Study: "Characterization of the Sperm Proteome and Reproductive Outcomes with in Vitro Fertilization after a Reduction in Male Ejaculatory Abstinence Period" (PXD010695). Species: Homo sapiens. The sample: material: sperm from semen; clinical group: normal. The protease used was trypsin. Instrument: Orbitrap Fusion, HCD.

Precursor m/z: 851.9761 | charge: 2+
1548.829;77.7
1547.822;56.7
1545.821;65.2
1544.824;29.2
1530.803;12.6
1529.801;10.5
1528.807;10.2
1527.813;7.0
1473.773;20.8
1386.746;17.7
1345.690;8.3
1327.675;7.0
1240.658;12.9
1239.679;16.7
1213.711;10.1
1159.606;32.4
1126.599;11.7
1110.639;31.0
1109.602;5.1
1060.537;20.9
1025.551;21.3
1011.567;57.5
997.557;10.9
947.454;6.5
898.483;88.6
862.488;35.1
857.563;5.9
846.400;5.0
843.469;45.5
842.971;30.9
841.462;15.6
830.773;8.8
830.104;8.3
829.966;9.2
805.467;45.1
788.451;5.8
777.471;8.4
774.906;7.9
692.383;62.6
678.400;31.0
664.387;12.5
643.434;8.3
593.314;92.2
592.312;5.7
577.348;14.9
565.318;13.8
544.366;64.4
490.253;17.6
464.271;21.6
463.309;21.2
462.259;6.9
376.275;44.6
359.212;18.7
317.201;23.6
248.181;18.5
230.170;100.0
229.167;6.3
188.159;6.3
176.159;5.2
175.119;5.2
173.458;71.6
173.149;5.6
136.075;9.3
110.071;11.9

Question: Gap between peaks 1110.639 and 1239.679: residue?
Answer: The residue mass of glutamate (E) is 129.043, which matches the gap of 129.040.

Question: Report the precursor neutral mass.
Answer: Neutral mass = 2 × (m/z − 1.00728) = 1701.938 Da.

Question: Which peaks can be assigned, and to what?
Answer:
- 376.275: y1+ +K(tmt)
- 463.309: y2+ +S
- 577.348: y3+ +N
- 678.400: y4+ +T
- 841.462: y5+ +Y
- 898.483: y6+ +G
- 1011.567: y7+ +L
- 1110.639: y8+ +V
- 1239.679: y9+ +E
- 1386.746: y10+ +F
- 317.201: b1+ +(tmt)-S
- 464.271: b2+ +F
- 593.314: b3+ +E
- 692.383: b4+ +V
- 805.467: b5+ +L
- 862.488: b6+ +G
- 1025.551: b7+ +Y
- 1126.599: b8+ +T
- 1327.675: b10+ +NS
- 565.318: a3+
- 664.387: a4+
- 777.471: a5+
- 997.557: a7+
- 842.971: precursor-H2O++
- 843.469: precursor-NH3++
- 136.075: Y immonium
- 230.170: tag ion

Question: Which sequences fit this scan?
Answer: (tmt)-SFEVLGYTNSK(tmt)
Estimated probability: 99%

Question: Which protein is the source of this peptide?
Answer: Cilia- and flagella-associated protein 251 (CFAP251, Q8TBY9), residues 1051 to 1061.